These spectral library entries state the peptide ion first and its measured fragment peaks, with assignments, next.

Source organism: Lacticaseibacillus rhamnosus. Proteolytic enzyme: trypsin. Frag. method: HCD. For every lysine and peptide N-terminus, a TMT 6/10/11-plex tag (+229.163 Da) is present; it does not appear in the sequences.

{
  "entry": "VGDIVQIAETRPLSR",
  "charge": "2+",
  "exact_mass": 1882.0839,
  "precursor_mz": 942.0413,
  "peakList": [[115.047, 6], [122.790, 6], [122.796, 12], [122.806, 15], [122.819, 10], [139.135, 6], [150.434, 7], [150.552, 8], [150.651, 7], [150.675, 7], [150.742, 6], [151.612, 12], [151.630, 11], [187.158, 6], [190.387, 10], [190.396, 10], [191.854, 8], [191.865, 9], [191.885, 20], [191.910, 15], [214.244, 7], [228.887, 35], [230.170, 17, "cleaved tag"], [248.672, 11], [250.623, 21], [250.662, 15], [295.141, 8], [329.237, 7, "b1+"], [331.374, 8], [423.083, 6], [472.289, 15, "y4+"], [486.851, 7], [487.396, 21], [487.500, 6], [491.227, 28], [501.287, 38, "b3+"], [614.374, 9, "b4+"], [659.397, 6], [691.910, 35, "y12++"], [729.438, 11, "y6+"], [761.581, 23], [767.538, 37], [793.478, 7], [841.495, 13, "b6+"], [851.555, 8], [863.498, 8], [863.998, 73], [912.030, 21], [921.042, 19], [933.040, 37, "prec-H2O++"], [933.537, 100, "prec-NH3++"], [1128.668, 8], [1154.658, 17, "b9+"], [1325.201, 8], [1325.518, 14], [1353.900, 11], [1411.341, 10], [1667.004, 9], [1671.787, 8], [1702.489, 7], [1708.961, 11, "b14+"], [1725.957, 9]]
}
Confidence in the match: fairly high

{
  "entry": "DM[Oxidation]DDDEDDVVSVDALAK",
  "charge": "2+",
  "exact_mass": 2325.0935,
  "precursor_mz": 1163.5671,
  "peakList": [[122.839, 10], [122.848, 8], [125.786, 7], [125.841, 7], [150.302, 7], [151.651, 7], [191.929, 10], [191.939, 13], [228.881, 13], [228.898, 17], [230.171, 25, "cleaved tag"], [250.689, 9], [250.705, 9], [273.212, 7], [317.202, 12, "a1+"], [331.346, 6], [345.197, 13, "b1+"], [376.274, 26, "y1+"], [447.313, 21, "y2+"], [472.296, 6], [487.268, 7], [487.292, 8], [487.335, 9], [487.381, 9], [491.319, 10], [491.361, 16], [543.261, 8, "b3-CH4SO+"], [560.401, 10, "y3+"], [631.435, 33, "y4+"], [658.291, 15, "b4-CH4SO+"], [722.285, 8, "b4+"], [746.464, 22, "y5+"], [761.319, 9], [761.452, 14], [767.629, 7], [767.706, 9], [767.799, 22], [773.317, 12, "b5-CH4SO+"], [845.531, 7, "y6+"], [912.017, 7], [912.518, 9], [932.562, 14, "y7+"], [964.504, 9], [1017.380, 7, "b7-CH4SO+"], [1021.531, 10], [1031.635, 9, "y8+"], [1049.098, 8], [1064.566, 12], [1092.562, 20], [1122.554, 7], [1130.693, 10, "y9+"], [1131.555, 100, "prec-CH4SO++"], [1132.406, 14, "b8-CH4SO+"], [1154.552, 17, "prec-H2O++"], [1196.413, 10, "b8+"], [1246.722, 9], [1325.327, 11], [1330.554, 11, "b10-CH4SO+"], [1395.565, 6], [1631.680, 8, "b13-CH4SO+"], [1671.999, 7], [1783.401, 6], [2032.255, 7], [2105.996, 7]]
}
Confidence in the match: fairly high

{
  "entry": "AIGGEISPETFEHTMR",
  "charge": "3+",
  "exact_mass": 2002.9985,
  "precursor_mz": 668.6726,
  "peakList": [[110.072, 9, "immonium H"], [120.081, 5, "immonium F"], [122.857, 4], [122.863, 4], [151.681, 4], [157.097, 5, "internal-SP-CO"], [175.119, 11, "y1+"], [185.093, 5, "internal-SP"], [191.969, 8], [199.108, 12, "internal-PE-CO"], [201.124, 4, "internal-IS"], [221.129, 4], [227.103, 18, "internal-PE"], [228.893, 6], [230.170, 10, "cleaved tag"], [250.729, 5], [301.207, 10, "b1+"], [306.160, 4, "y2+"], [310.140, 5], [314.135, 4, "internal-SPE"], [328.151, 7, "y5-H2O++"], [407.208, 8, "y3+"], [414.291, 12, "b2+"], [429.251, 4], [429.753, 6], [461.215, 4, "y7++"], [461.718, 4, "y7++ isotope"], [471.313, 10, "b3+"], [487.158, 5], [487.233, 3], [491.456, 7], [528.335, 23, "b4+"], [544.266, 18, "y4+"], [557.254, 4], [565.759, 5], [574.265, 7, "y9++"], [574.765, 20], [618.281, 4], [629.382, 17, "a5+"], [639.372, 6, "b5-H2O+"], [657.377, 100, "b5+"], [673.309, 7, "y5+"], [674.312, 10], [742.466, 4, "a6+"], [761.239, 4], [767.873, 12], [770.461, 22, "b6+"], [771.464, 24], [820.377, 8, "y6+"], [821.380, 11], [830.504, 3], [839.483, 5, "b7-H2O+"], [840.488, 5, "b7-H2O+ isotope"], [857.492, 23, "b7+"], [921.424, 18, "y7+"], [922.429, 21, "y7+ isotope"], [1033.458, 4], [1050.471, 9, "y8+"], [1051.471, 14], [1147.522, 20, "y9+"], [1148.524, 35], [1234.552, 5, "y10+"], [1235.561, 11], [1325.303, 4]]
}
Confidence in the match: high

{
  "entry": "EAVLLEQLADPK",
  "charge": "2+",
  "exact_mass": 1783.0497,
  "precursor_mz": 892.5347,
  "peakList": [[122.802, 2], [122.815, 3], [122.825, 2], [151.634, 2], [175.119, 6], [191.875, 4], [191.900, 4], [191.922, 3], [228.883, 3], [228.897, 4], [230.170, 17, "cleaved tag"], [250.599, 3], [250.617, 2], [250.639, 2], [250.667, 2], [359.213, 6, "b1+"], [376.276, 6, "y1+"], [393.233, 3], [402.255, 3, "a2+"], [430.250, 9, "b2+"], [472.323, 2], [473.328, 100, "y2+"], [473.372, 4], [487.281, 5], [491.160, 3], [491.264, 6], [501.323, 3, "a3+"], [524.247, 7], [529.319, 18, "b3+"], [545.348, 3], [550.307, 2], [550.807, 5], [588.356, 4, "y3+"], [621.345, 5], [642.402, 18, "b4+"], [655.409, 2], [659.389, 2, "y4+"], [734.426, 2], [755.489, 11, "b5+"], [761.362, 4], [767.339, 2], [767.431, 2], [767.548, 5], [767.706, 2], [772.465, 3], [883.526, 4, "prec-H2O++"], [884.529, 13, "b6+"], [900.529, 2, "y6+"], [937.401, 2], [1012.587, 6, "b7+"], [1029.575, 5, "y7+"], [1125.671, 4, "b8+"], [1142.668, 2, "y8+"], [1143.668, 2, "y8+ isotope"], [1164.572, 4], [1196.715, 3, "b9+"], [1261.677, 2], [1294.703, 2, "b10-NH3+"], [1311.736, 22, "b10+"], [1325.597, 4], [1353.606, 2], [1427.849, 3], [1625.919, 3], [1627.957, 2]]
}
Confidence in the match: high

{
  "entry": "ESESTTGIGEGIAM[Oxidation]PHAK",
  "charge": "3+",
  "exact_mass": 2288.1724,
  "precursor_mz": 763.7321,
  "peakList": [[110.071, 4, "immonium H"], [143.118, 7], [166.061, 4], [187.071, 7, "internal-GE"], [207.124, 7, "internal-PH-CO"], [230.170, 13, "cleaved tag"], [235.119, 14, "internal-PH"], [242.150, 4, "internal-GIA"], [244.092, 10, "internal-GEG"], [292.689, 32, "y3++"], [297.682, 8], [329.182, 5, "internal-TGIG"], [332.210, 4], [340.209, 4], [341.216, 53, "y4++"], [359.213, 6, "b1+"], [376.276, 23, "y1+"], [382.735, 7, "y5-CH4SO++"], [414.701, 6], [414.734, 8, "y5++"], [418.253, 10, "a2+"], [423.706, 5], [447.313, 51, "y2+"], [450.252, 9, "y6++"], [452.216, 18], [461.222, 5], [503.306, 6, "y8-CH4SO++"], [517.763, 12], [535.306, 7, "y8++"], [546.274, 8], [575.288, 8, "b3+"], [584.372, 23, "y3+"], [625.308, 5], [628.339, 5, "y10++"], [630.302, 5], [630.804, 5], [639.306, 13], [662.319, 6, "b4+"], [681.425, 100, "y4+"], [722.360, 4], [736.394, 5], [742.399, 68, "prec-CH4SO+++"], [745.357, 4, "b5-H2O+"], [757.729, 5, "prec-H2O+++"], [765.469, 5], [828.462, 6, "y5+"], [835.498, 20, "y6-CH4SO+"], [846.400, 4, "b6-H2O+"], [864.414, 13, "b6+"], [899.498, 11, "y6+"], [903.427, 5, "b7-H2O+"], [921.436, 45, "b7+"], [1005.610, 6, "y8-CH4SO+"], [1006.507, 5], [1034.522, 42, "b8+"], [1066.531, 6], [1091.542, 10, "b9+"], [1191.672, 4, "y10-CH4SO+"], [1220.585, 13, "b10+"], [1277.605, 32, "b11+"], [1362.687, 4, "a12+"], [1390.690, 9, "b12+"], [1461.732, 10, "b13+"], [1544.770, 4, "b14-CH4SO+"]]
}
Confidence in the match: high